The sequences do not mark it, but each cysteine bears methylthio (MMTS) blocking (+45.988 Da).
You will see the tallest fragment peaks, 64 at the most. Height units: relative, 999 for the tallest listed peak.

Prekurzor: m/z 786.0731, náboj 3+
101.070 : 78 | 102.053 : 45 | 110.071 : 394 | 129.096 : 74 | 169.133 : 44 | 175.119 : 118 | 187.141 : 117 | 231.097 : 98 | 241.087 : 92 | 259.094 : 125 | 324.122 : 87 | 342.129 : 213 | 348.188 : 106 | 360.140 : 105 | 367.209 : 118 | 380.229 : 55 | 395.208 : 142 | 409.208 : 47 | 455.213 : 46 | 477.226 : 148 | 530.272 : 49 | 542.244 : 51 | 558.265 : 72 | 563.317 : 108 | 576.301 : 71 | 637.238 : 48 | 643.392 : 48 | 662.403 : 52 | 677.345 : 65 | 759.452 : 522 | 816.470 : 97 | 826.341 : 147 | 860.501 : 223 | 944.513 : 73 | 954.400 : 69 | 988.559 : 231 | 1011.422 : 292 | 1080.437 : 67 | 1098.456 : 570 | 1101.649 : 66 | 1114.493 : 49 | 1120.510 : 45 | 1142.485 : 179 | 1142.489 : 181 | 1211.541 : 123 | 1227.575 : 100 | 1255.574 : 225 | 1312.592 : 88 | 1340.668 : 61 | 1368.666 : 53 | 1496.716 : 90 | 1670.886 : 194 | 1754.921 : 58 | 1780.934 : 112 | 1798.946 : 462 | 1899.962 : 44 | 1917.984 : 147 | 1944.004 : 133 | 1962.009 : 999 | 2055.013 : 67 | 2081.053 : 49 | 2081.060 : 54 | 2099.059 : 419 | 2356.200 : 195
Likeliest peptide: GSLHYQFASELLQTPVQLFR with a sodium ion in place of a proton (+21.982 Da); the site is not settled
Match probability: 0.90
Neutral mass: 2355.197 Da
What each peak is: 101.070 immonium Q, 110.071 immonium H, 175.119 y_1, 367.209 a_4, 380.229 y_6++, 395.208 b_4, 530.272 a_5, 558.265 b_5, 662.403 y_5, 759.452 y_6, 860.501 y_7, 988.559 y_8, 1101.649 y_9, 1114.493 a_10, 1142.489 b_10, 1227.575 a_11, 1255.574 b_11, 1340.668 a_12, 1368.666 b_12, 1496.716 b_13, 1670.886 y_14, 1780.934 y_15-H2O, 1798.946 y_15, 1944.004 y_16-H2O, 1962.009 y_16, 2081.060 y_17-H2O, 2099.059 y_17, 2356.200 prec

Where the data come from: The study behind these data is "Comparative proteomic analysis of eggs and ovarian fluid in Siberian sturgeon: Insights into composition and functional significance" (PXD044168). Sample species: Acipenser baerii. For digestion, trypsin was used. Instrument for these spectra: Orbitrap Exploris 480.